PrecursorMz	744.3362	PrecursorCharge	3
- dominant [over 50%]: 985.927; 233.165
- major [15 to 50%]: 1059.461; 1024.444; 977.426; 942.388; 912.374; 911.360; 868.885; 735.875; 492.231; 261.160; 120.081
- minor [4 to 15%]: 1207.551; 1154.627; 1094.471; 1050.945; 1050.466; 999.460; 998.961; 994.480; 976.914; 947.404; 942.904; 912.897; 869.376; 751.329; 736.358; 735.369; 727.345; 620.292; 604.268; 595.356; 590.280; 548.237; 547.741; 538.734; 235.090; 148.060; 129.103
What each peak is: 120.08 [imm F]; 148.06 [y1]; 233.17 [a2]; 235.09 [y2]; 261.16 [b2]; 492.23 [y4]; 538.73 [b9-H2O^2]; 547.74 [b9^2]; 548.24 [b9^2 isotope]; 620.29 [y5]; 751.33 [y6]; 911.36 [y7]; 976.91 [y16-H2O^2]; 985.93 [y16^2]; 998.96 [b16^2]; 999.46 [b16^2 isotope]; 1024.44 [y8]; 1050.95 [y17-NH3^2]; 1059.46 [y17^2]; 1094.47 [b9]; 1207.55 [b10]
Ranking:
1. IFSSC(cam)FHNTILC(cam)MQKESE, confident, 99%
Modified residues: carbamidomethylation on C5 and carbamidomethylation on C12
Molecular formula: C95H147N25O31S3
Mass error: +0.5 ppm
Share of listed intensity explained: 69%
Measured neutral mass: 2229.987 Da

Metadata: Conditions of this sample: run type: standard. Fragmentation method: HCD. Sample: chemically synthesised peptides.